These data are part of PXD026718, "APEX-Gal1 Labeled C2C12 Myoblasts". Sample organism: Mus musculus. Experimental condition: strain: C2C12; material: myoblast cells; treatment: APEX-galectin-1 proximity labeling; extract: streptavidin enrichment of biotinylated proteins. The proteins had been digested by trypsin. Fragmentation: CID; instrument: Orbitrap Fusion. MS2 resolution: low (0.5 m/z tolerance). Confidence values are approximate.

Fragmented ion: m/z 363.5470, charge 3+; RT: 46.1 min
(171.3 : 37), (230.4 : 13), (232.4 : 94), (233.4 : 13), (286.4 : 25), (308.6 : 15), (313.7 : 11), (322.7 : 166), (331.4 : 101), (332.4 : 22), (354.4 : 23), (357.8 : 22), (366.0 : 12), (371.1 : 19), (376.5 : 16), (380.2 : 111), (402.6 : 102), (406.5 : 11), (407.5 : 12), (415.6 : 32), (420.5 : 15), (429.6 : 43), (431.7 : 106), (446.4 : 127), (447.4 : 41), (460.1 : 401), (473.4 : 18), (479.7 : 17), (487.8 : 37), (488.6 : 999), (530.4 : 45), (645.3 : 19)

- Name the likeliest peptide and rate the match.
  IGDK[TMT6plex]DVGR
Conf.: 99%

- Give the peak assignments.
  171.3 -> b2, 232.4 -> y2, 286.4 -> b3, 322.7 -> b4++, 331.4 -> y3, 357.8 -> prec-H2O+++, 380.2 -> b5++, 402.6 -> y5++, 429.6 -> b6++, 446.4 -> y4, 447.4 -> y4 isotope, 460.1 -> y6++, 488.6 -> y7++

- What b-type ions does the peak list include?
  b2, b3, b4, b5 and b6.

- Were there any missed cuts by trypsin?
  1: after K4.